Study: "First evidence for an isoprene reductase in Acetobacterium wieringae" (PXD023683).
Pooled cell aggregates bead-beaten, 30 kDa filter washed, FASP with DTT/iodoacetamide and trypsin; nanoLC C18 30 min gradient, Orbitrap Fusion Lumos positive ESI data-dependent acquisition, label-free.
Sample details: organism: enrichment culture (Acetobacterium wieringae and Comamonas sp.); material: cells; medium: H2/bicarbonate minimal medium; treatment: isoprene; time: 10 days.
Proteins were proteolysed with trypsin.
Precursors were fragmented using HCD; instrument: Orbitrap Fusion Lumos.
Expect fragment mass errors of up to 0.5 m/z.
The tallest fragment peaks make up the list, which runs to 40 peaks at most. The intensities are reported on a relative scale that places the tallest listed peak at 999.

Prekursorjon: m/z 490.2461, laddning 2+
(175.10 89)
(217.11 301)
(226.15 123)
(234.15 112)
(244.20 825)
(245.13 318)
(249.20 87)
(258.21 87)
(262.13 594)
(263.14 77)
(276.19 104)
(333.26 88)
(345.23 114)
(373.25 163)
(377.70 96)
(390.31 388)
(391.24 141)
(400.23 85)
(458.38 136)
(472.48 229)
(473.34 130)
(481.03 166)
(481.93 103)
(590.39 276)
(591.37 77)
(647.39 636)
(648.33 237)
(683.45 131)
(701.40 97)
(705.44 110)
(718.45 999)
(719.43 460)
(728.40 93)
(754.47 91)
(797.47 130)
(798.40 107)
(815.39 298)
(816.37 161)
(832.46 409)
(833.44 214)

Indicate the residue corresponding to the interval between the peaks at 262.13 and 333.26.
Measured gap 71.13 versus residue mass 71.04: a match to alanine (A).

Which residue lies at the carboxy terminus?
K = lysine.

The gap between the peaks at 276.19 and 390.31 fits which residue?
The interval measures 114.12 and matches asparagine (N), residue mass 114.04.

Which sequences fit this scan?
FNAGTVNEK
Confidence in the match: 0.99

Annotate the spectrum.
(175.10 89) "?"
(217.11 301) "?"
(226.15 123) "?"
(234.15 112) "a(2)"
(244.20 825) "b(2)-H2O"
(245.13 318) "?"
(249.20 87) "?"
(258.21 87) "y(2)-H2O"
(262.13 594) "b(2)"
(263.14 77) "?"
(276.19 104) "y(2)"
(333.26 88) "b(3)"
(345.23 114) "?"
(373.25 163) "b(4)-NH3 or y(3)-NH3"
(377.70 96) "?"
(390.31 388) "y(3)"
(391.24 141) "y(3) isotope"
(400.23 85) "?"
(458.38 136) "?"
(472.48 229) "?"
(473.34 130) "?"
(481.03 166) "?"
(481.93 103) "?"
(590.39 276) "y(5) or b(6)"
(591.37 77) "?"
(647.39 636) "y(6)"
(648.33 237) "y(6) isotope"
(683.45 131) "?"
(701.40 97) "y(7)-NH3"
(705.44 110) "?"
(718.45 999) "y(7)"
(719.43 460) "y(7) isotope"
(728.40 93) "?"
(754.47 91) "?"
(797.47 130) "?"
(798.40 107) "?"
(815.39 298) "b(8)-H2O or y(8)-NH3"
(816.37 161) "?"
(832.46 409) "y(8)"
(833.44 214) "?"

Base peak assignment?
What appears at m/z 718.45 is y(7), namely the last 7 residues (AGTVNEK), charge 1+.

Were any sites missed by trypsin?
None present.

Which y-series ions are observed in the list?
y2, y3, y6, y7 and y8.

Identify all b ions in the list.
b2 and b3.